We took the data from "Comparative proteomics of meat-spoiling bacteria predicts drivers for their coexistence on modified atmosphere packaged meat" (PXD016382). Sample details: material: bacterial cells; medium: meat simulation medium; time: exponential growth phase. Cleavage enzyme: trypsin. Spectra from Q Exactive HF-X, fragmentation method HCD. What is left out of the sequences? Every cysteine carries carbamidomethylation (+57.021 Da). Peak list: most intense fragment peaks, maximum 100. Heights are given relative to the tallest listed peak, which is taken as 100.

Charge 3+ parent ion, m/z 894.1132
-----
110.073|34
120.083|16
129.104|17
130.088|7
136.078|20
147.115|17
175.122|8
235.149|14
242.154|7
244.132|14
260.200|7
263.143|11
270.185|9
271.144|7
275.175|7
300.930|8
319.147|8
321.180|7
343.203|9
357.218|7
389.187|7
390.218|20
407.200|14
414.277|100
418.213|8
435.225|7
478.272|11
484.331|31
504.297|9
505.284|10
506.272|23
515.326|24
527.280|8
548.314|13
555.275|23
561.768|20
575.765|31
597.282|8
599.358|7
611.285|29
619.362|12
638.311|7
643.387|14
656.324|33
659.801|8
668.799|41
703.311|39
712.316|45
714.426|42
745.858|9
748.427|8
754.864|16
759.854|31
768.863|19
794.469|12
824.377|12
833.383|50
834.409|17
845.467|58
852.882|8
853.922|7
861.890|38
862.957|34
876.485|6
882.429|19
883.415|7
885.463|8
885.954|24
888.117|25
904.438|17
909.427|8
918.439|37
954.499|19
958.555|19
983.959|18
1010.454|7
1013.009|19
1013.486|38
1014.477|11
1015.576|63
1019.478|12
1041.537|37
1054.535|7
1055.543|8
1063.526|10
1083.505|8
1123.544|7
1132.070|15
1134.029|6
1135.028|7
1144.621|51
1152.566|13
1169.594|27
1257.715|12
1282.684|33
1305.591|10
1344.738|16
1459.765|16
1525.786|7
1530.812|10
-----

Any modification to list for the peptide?
No modifications to list.

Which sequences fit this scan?
1. FGGGVHTPEMHADSLEGLMAQTPGLK [99%]

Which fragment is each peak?
414.277 is y_4+ | 1015.576 is y_10+ | 845.467 is y_8+ | 1144.621 is y_11+ | 833.383 is b_16++ | 712.316 is b_14++ | 714.426 is y_7+ | 668.799 is b_13++ | 703.311 is b_14-H2O++ | 861.890 is b_17++ | 918.439 is b_18++ | 110.073 is immonium H | 656.324 is b_7+ | 759.854 is b_15-H2O++ | 575.765 is b_11++ | 611.285 is b_12++ | 888.117 is p-H2O+++ | 515.326 is y_5+ | 555.275 is b_6+ | 390.218 is a_5+ | 768.863 is b_15++ | 1013.009 is y_19++ | 958.555 is y_9+ | 882.429 is b_9+ | 983.959 is b_19++ | 147.115 is y_1+ | 129.104 is y_1-H2O+ | 120.083 is immonium F | 1344.738 is y_13+ | 1459.765 is y_14+ | 1132.070 is y_21++ | 643.387 is y_6+ | 1019.478 is b_20++ | 824.377 is b_16-H2O++ | 1257.715 is y_12+ | 1063.526 is y_20++ | 1530.812 is y_15+ | 319.147 is b_4+ | 418.213 is b_5+ | 1083.505 is b_21++ | 527.280 is a_6+ | 909.427 is b_18-H2O++ | 852.882 is b_17-H2O++ | 659.801 is b_13-H2O++ | 260.200 is y_2+ | 1054.535 is y_20-H2O++ | 130.088 is y_1-NH3+ | 638.311 is b_7-H2O+ | 1123.544 is y_21-NH3++ | 271.144 is int. GGGV | 1134.029 is b_22++

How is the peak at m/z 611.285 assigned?
The peak at m/z 611.285 is the ion b_12++, which here means the first 12 residues (FGGGVHTPEMHA), charge 2+.

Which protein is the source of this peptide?
Alpha-ketoacid dehydrogenase subunit beta (pdhB, A0A1D2LSI4, Brochothrix thermosphacta), residues 119 to 144.

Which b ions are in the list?
b4, b5, b6, b7, b9, b11, b12, b13, b14, b15, b16, b17, b18, b19, b20, b21 and b22.